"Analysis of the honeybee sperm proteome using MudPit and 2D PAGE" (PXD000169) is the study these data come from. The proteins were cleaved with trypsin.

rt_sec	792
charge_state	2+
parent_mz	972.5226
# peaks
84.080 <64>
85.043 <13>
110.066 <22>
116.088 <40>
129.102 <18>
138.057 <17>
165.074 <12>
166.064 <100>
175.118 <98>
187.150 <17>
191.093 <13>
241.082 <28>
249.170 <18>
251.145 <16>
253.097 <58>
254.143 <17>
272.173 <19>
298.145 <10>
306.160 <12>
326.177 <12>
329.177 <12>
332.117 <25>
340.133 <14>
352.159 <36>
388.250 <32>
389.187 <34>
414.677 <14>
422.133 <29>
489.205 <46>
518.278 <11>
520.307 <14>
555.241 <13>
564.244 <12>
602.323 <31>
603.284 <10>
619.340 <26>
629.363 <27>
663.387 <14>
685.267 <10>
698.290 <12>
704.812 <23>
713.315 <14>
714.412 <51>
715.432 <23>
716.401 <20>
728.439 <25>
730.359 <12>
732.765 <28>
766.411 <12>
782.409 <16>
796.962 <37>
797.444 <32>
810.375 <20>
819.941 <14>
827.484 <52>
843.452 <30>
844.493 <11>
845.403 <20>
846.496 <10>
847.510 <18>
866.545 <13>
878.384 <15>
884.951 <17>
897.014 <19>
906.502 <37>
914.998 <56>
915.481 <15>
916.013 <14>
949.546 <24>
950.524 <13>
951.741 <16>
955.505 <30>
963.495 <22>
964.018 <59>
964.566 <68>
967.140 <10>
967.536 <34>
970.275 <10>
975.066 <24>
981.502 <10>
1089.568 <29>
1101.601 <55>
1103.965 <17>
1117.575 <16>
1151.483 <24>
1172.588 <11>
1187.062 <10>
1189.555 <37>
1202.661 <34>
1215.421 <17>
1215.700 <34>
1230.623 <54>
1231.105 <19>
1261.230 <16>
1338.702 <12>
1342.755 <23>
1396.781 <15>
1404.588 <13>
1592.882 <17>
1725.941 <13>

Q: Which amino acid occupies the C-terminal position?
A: R, that is, arginine.

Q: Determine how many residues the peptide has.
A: Its length is 16 residues.

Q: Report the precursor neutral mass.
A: Using (m/z − 1.00728) × 2, the mass is 1943.031 Da.

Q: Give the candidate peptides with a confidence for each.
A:
1. DHVHLQLHHLPVETIR [0.90]

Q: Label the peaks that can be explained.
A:
mz,ion
175.118,y1
253.097,b2
352.159,b3
489.205,b4
518.278,y4
602.323,b5
663.387,y11-NH3++
713.315,b6-NH3
714.412,y6
728.439,y12++
730.359,b6
796.962,y13++
819.941,b14-H2O++
827.484,y7
843.452,b7
846.496,y14++
906.502,y15-NH3++
914.998,y15++
963.495,p-H2O++
964.018,p-NH3++
964.566,y8
1089.568,a9
1101.601,y9
1117.575,b9
1202.661,a10
1230.623,b10
1342.755,y11
1592.882,y13

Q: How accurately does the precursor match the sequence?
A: Compared with the calculated m/z (972.5318), the error amounts to -9.4 ppm.

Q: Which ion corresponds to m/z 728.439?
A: m/z 728.439 is y12++: the last 12 residues (LQLHHLPVETIR), charge 2+.